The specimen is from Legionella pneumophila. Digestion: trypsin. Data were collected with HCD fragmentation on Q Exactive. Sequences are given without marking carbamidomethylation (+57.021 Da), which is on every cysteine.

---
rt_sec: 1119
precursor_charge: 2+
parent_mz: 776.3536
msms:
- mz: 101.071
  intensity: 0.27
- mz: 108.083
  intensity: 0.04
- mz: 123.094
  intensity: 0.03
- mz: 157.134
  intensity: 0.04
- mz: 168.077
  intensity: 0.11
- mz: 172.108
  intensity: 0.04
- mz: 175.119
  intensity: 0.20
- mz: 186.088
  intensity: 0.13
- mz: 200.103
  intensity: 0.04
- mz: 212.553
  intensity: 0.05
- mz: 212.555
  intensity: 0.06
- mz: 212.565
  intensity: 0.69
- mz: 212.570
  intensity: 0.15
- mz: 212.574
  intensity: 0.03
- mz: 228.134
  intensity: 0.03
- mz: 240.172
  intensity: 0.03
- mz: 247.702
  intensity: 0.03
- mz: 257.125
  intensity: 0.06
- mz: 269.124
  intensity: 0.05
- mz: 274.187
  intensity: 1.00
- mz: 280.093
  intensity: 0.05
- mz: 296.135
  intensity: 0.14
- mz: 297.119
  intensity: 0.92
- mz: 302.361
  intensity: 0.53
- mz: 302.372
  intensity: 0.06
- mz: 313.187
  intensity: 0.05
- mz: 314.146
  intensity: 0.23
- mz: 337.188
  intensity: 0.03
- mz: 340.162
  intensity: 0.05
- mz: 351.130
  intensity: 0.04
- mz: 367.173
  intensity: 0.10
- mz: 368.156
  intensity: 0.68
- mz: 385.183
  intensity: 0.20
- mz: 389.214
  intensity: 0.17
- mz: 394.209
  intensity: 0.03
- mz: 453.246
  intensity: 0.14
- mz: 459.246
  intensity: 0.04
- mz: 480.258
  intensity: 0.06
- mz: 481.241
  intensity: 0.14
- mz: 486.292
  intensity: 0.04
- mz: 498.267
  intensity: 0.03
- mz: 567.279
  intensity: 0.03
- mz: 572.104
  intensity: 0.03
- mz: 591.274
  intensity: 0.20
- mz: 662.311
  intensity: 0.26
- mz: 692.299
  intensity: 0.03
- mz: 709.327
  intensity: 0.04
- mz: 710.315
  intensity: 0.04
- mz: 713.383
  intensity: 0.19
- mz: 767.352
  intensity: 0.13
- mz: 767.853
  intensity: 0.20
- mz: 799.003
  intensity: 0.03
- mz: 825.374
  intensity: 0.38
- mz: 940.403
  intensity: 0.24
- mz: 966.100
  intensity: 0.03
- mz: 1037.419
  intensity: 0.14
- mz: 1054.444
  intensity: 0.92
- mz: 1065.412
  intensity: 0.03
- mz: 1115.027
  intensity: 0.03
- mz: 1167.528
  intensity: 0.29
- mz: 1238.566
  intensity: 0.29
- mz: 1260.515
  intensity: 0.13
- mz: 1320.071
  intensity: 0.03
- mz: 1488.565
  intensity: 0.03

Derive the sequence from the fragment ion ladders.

In neutral form, the 2+ precursor at m/z 776.3536 has a mass of 1550.693 Da.

Reading from the C-terminal end, the y series starts at water plus a proton (19.018):
y1 175.119: +156.101 = R
y2 274.187: +99.068 = V
y3 389.214: +115.027 = D
y5 591.274: +202.060 = a gap (could be A + M, or D + S, in either order)
y6 662.311: +71.037 = A
y7 825.374: +163.063 = Y
y8 940.403: +115.029 = D
y9 1054.444: +114.041 = N
y10 1167.528: +113.084 = L/I
y11 1238.566: +71.038 = A
Step from the last y ion to MH+: 313.13 = a stretch of undetermined residues

b ladder as read from the N-terminus, with a proton (1.007) as the base:
b2 186.088: +185.081 = a gap (could be A + N, or G + Q, in either order)
b3 314.146: +128.058 = Q
b4 385.183: +71.037 = A
b5 498.267: +113.084 = L/I

Sequence with mass gaps: (185.081 Da)QALNDYA(202.060 Da)DVR. I and L are not distinguished.

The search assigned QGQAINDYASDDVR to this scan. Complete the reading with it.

- QG: calculated 185.080, observed 185.081
- SD: calculated 202.059, observed 202.060
Calculated mass 1550.696 Da; observed 1550.693 Da.

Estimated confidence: 99%
What each peak is:
175.119  y1
274.187  y2
389.214  y3
591.274  y5
662.311  y6
825.374  y7
940.403  y8
1054.444  y9
1167.528  y10
1238.566  y11
186.088  b2
314.146  b3
385.183  b4
498.267  b5
1037.419  y9-NH3
168.077  b2-H2O
296.135  b3-H2O
297.119  b3-NH3
367.173  b4-H2O
368.156  b4-NH3
480.258  b5-H2O
481.241  b5-NH3
709.327  b7-H2O
710.315  b7-NH3
1260.515  b12-H2O
101.071  a1
767.352  precursor-H2O 2+
172.108  int(QA-CO)
200.103  int(QA)
228.134  int(IN)
257.125  int(GQA)
313.187  int(QAI)
767.853  precursor-H2O 2+ isotope